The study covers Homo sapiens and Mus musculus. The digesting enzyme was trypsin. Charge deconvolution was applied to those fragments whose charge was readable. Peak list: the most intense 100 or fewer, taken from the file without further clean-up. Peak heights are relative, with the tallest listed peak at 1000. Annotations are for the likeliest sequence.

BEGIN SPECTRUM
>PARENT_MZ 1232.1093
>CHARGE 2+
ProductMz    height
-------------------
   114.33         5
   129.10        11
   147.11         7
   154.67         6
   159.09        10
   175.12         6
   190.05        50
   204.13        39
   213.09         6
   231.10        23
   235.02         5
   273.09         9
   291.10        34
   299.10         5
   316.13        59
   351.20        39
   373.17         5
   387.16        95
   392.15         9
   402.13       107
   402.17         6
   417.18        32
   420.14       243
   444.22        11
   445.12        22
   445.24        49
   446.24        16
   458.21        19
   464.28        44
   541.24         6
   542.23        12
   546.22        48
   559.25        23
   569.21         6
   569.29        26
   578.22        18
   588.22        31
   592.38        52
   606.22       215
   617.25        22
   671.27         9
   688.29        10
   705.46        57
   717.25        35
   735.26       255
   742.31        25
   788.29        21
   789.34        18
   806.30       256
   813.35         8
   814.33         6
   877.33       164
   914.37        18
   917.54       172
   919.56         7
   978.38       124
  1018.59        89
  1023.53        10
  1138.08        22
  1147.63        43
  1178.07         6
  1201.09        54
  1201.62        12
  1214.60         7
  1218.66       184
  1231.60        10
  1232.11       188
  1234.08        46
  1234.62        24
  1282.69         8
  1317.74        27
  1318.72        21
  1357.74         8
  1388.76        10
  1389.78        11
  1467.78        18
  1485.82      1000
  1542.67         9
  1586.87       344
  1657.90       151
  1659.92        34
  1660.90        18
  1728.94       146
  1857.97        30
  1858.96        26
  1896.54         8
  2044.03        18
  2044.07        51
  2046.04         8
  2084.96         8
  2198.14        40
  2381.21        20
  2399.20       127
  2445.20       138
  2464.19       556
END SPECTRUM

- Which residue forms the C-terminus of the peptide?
  Lysine [K].

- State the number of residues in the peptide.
  22 amino acid residues.

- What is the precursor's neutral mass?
  With 1.00728 as the proton mass, (m/z − 1.00728) × 2 = 2462.204 Da.

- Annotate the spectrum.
  147.11 y1, 204.13 y2, 351.20 y3, 464.28 y4, 592.38 y5, 705.46 y6, 917.54 y8, 1018.59 y9, 1147.63 y10, 1218.66 y11, 1317.74 y12, 1388.76 y13, 1485.82 y14, 1586.87 y15, 1657.90 y16, 1728.94 y17, 1857.97 y18, 2044.07 y19, 190.05 b1, 291.10 b2, 420.14 b3, 606.22 b4, 735.26 b5, 806.30 b6, 877.33 b7, 978.38 b8, 129.10 y1-18, 273.09 b2-18, 402.13 b3-18, 588.22 b4-18, 671.27 b5-64, 717.25 b5-18, 788.29 b6-18, 392.15 a3, 213.09 int PD, 231.10 int TE, 316.13 int EW, 373.17 int EAAT, 387.16 int WEA, 417.18 int TEW, 546.22 int TEWE, 159.09 Imm-W, 1858.96 y18 iso1

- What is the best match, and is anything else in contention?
  [Acetyl]-M[Oxidation]TEWEAATPAVAETPDIKLFGK [0.99]

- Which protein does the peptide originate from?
  Small ribosomal subunit protein uS7 (Rps5, P97461, Mus musculus), residues 1 to 22.

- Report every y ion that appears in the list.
  y1, y2, y3, y4, y5, y6, y8, y9, y10, y11, y12, y13, y14, y15, y16, y17, y18 and y19.

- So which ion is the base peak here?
  The signal at m/z 1485.82 is annotated y14: the last 14 residues (PAVAETPDIKLFGK), charge 1+.

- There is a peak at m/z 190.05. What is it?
  m/z 190.05 is assigned as b1, that is, the first residue (M), charge 1+.